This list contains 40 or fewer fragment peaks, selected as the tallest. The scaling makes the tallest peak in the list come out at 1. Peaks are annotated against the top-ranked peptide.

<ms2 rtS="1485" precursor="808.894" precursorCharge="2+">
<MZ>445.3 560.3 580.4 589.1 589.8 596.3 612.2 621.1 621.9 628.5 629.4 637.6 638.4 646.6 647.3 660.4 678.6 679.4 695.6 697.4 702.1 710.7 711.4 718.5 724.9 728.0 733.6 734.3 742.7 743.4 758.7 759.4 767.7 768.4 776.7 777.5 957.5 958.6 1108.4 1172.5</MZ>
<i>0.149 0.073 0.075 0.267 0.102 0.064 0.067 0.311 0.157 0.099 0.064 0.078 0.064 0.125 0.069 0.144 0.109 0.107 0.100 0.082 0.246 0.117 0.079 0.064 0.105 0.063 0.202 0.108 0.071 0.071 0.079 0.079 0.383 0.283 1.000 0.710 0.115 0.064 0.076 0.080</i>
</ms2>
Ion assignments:
y(9)++	621.1
y(3)	445.3
b(5)	660.4
y(7)	957.5
y(5)	697.4
b(9)	1172.5
y(4)	560.3
y(7) M+1	958.6
y(11)-H2O++	718.5
Putative peptide: YPDHM[Oxidation]K[Label:2H(4)]QHDFFK[Label:2H(4)] 99%
Elemental formula: C74H93[2H]8N19O20S | Theoretical neutral mass: 1615.7693 Da | Intensity explained: 17% | Bond coverage: 5 of 11 | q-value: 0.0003 | Protein's organism: Aequorea victoria | Neutral mass: 1615.773 Da

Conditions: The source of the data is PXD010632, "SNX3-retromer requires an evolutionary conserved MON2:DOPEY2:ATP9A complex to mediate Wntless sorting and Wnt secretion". organism=Homo sapiens. Sample conditions: strain: RPE-1; material: cell lysate; extract: GFP nanotrap immunoprecipitation; silac channels: GFP (light), GFP-SNX3 (medium), GFP-SNX12 (heavy). Digestion was done with trypsin. Peptides were fragmented with CID and the spectra were recorded on LTQ Orbitrap Velos. Fragments were measured at unit resolution, so match them within 0.5 m/z.